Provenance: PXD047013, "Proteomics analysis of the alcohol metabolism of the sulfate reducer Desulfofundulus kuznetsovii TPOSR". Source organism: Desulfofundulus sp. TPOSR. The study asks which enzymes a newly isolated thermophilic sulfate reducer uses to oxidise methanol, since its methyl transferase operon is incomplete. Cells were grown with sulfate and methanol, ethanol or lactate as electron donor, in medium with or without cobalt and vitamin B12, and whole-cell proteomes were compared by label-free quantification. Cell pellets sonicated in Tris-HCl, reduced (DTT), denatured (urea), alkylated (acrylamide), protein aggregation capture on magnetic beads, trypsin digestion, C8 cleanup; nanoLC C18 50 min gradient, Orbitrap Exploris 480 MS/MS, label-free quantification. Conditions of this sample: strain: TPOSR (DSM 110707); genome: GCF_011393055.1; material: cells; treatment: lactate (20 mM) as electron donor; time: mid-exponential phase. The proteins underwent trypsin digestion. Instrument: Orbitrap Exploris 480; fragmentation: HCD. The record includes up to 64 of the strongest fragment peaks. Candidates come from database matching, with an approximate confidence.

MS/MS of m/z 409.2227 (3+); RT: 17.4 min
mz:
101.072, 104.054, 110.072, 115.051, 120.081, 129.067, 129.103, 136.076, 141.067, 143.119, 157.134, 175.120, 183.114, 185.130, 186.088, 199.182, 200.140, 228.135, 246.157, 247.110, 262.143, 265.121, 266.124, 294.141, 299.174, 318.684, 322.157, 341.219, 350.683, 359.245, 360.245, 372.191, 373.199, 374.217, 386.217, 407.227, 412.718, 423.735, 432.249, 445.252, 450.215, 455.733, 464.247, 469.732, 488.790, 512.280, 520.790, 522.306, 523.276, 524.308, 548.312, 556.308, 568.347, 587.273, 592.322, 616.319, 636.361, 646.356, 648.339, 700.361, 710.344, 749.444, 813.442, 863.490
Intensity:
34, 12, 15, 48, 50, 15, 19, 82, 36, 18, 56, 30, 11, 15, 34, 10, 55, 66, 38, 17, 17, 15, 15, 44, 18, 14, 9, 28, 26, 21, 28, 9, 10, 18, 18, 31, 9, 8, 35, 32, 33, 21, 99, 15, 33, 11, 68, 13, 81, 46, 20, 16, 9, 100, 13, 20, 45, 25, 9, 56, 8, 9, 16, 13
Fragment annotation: 587.273 [y4], 464.247 [y7 2+], 523.276 [y4-CH4SO], 520.790 [y8 2+], 700.361 [y5], 115.051 [b2], 524.308 [y9-CH4SO 2+], 636.361 [y5-CH4SO], 294.141 [y4 2+], 432.249 [y7-CH4SO 2+], 186.088 [b3], 101.072 [Q immonium], 488.790 [y8-CH4SO 2+], 450.215 [y3], 407.227 [y6 2+], 175.120 [y1], 341.219 [LNL internal], 350.683 [y5 2+], 455.733 [y7-NH3 2+], 386.217 [y3-CH4SO], 299.174 [b4], 262.143 [y4-CH4SO 2+], 813.442 [y6], 556.308 [y9 2+], 110.072 [H immonium], 318.684 [y5-CH4SO 2+], 863.490 [y7-CH4SO], 104.054 [M immonium], 512.280 [y8-NH3 2+], 749.444 [y6-CH4SO], 322.157 [y2]
Proposed sequence: GGALNLIHQM(+15.99)R
Chance of being right: 99%
Calculated mass: 1224.6397 Da | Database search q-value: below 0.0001 | Measured neutral mass: 1224.646 Da | Residues whose order the peaks leave open: none